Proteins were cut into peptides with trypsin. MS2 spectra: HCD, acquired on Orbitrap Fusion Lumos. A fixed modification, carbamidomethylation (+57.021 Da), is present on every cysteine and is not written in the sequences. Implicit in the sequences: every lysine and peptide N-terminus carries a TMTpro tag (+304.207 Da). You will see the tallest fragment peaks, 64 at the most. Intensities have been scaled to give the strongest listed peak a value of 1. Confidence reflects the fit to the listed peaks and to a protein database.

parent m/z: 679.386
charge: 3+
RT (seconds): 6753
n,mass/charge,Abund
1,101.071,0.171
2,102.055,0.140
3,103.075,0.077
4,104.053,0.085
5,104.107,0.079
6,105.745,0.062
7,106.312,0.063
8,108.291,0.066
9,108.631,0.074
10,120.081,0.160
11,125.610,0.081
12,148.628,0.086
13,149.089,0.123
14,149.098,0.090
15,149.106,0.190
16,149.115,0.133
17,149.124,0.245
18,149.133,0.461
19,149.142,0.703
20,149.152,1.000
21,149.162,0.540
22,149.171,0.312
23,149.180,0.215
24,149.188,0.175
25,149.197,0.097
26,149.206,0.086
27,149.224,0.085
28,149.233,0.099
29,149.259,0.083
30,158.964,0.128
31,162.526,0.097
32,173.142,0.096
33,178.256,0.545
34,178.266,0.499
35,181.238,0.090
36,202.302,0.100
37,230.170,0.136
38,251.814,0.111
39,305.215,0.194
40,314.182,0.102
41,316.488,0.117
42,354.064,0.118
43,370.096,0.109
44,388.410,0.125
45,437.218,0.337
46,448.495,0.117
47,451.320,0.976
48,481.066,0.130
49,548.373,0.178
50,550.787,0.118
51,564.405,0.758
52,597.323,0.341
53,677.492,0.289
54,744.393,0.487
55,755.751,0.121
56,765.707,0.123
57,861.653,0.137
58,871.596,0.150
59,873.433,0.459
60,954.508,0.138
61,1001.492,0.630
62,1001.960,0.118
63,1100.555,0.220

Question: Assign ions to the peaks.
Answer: 101.071 is imm. Q | 102.055 is imm. E | 104.053 is imm. M | 120.081 is imm. F | 305.215 is cleaved tag | 451.320 is y1 | 564.405 is y2 | 597.323 is b2 | 677.492 is y3 | 744.393 is b3 | 873.433 is b4 | 1001.492 is b5 | 1100.555 is b6

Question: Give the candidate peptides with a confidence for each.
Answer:
#1 YEFEQVMQLLK, 0.99

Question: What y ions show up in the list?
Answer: y1, y2 and y3.

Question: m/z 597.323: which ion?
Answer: That's b2 at m/z 597.323, in other words the first 2 residues (YE), charge 1+.

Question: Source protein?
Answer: MICOS complex subunit MIC60 (Immt, A0A0U1RP81), residues 463 to 473.

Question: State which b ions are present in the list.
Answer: b2, b3, b4, b5 and b6.